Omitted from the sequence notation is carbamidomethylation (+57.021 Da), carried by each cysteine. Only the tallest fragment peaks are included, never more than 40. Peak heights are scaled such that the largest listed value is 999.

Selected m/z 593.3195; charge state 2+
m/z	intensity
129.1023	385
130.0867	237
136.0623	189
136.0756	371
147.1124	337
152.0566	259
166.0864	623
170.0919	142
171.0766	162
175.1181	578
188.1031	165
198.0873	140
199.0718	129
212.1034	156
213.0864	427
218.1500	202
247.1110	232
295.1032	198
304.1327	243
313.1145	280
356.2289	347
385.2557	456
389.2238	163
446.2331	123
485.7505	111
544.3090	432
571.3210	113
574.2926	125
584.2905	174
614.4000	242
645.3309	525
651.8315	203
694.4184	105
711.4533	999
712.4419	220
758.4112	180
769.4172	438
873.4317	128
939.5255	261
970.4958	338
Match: VM(ox)GIGPAPATQK
Reliability: 0.90
Molecular formula: C51H88N14O16S; Calculated mass: 1184.6223 Da; Error: +1.8 ppm; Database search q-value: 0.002; Residues whose order the peaks leave open: V1-M2, G5-A7, P8-Q11
What each peak is: y1-H2O at 129.1023; y1-NH3 at 130.0867; y1 at 147.1124; b2 at 247.1110; b3 at 304.1327; y5 at 544.3090; y8 at 769.4172; y10 at 939.5255
Likely co-fragmented peptide: QSPDIAQGVDR (2+, m/z 593.30): y1 at 175.1181; y4 at 446.2331; y5 at 574.2926; y6 at 645.3309; y7 at 758.4112; y9 at 970.4958

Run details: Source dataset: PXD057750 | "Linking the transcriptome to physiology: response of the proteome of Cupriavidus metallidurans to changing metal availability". Species sampled: Cupriavidus metallidurans CH34. Sample details: medium: Tris-buffered mineral salt medium with sodium gluconate. Protease used: trypsin. The fragmentation method was HCD, and the measurements were made on Orbitrap Exploris 480.